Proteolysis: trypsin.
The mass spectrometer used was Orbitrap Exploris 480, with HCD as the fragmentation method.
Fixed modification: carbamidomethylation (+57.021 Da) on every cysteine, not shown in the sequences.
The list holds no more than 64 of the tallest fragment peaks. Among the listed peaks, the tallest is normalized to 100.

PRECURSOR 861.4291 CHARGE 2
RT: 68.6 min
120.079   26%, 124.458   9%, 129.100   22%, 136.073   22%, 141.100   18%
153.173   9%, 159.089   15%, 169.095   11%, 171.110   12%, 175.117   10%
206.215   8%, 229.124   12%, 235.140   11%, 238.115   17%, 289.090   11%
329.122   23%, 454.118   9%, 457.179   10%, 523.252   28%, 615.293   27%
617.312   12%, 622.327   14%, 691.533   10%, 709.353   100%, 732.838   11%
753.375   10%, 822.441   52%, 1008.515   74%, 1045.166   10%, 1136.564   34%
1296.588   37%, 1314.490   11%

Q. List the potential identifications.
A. IGSPACQWISVYNAR (confidence 0.99)

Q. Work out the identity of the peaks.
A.
mz,ion
709.353,y6
1008.515,y8
822.441,y7
1296.588,y10
1136.564,y9
523.252,y4
329.122,internal PAC
136.073,imm. Y
141.100,internal PA-CO
159.089,imm. W
622.327,y5
229.124,y2-NH3
171.110,b2
732.838,y12^2+
289.090,internal CQ
169.095,internal PA
175.117,y1
457.179,internal PACQ

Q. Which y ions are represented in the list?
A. y1, y4, y5, y6, y7, y8, y9, y10 and y12.

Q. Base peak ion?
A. The signal at m/z 709.353 is annotated y6: the last 6 residues (SVYNAR), charge 1+.

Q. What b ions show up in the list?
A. b2.

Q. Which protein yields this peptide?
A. non-specific serine/threonine protein kinase (PPK2, Q9FK52), residues 448 to 462; it is shared, with other genes numbering 3.